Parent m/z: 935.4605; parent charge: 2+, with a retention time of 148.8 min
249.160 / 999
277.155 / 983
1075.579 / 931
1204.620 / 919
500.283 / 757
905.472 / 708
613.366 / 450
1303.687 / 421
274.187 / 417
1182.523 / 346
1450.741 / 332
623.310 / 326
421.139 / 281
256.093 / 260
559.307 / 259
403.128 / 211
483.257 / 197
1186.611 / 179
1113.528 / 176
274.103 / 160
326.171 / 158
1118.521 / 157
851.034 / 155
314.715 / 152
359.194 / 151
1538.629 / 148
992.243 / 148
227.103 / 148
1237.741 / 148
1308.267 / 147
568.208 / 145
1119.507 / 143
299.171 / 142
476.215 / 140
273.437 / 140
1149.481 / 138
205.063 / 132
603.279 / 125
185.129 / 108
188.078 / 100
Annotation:
a2: 249.16
b2: 277.16
y10: 1182.52
y5: 623.31
y5-CH4SO: 559.31
y10-CH4SO: 1118.52
y3-CH4SO: 359.19
LAN internal: 299.17
Best hit: IYLANITDEVDSLM[Oxidation]EK
How sure: 60%
Alternative assignments: none found
Further peaks fit a co-eluting peptide: DTGM[Oxidation]FVEGIYEIPEVR [z=2] - b3 274.10, y2 274.19, b4 421.14, y4 500.28, b5 568.21, y5 613.37, y7 905.47, y9 1075.58, y10 1204.62, y11 1303.69

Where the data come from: The sample analysed here came from Chlorobaculum tepidum TLS. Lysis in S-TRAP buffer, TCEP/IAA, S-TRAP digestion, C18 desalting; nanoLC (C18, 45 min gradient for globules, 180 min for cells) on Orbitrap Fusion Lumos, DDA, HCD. Conditions of this sample: material: whole cell lysate; time: 40 hours post incubation. Proteolysis was carried out with trypsin. Frag. method: HCD.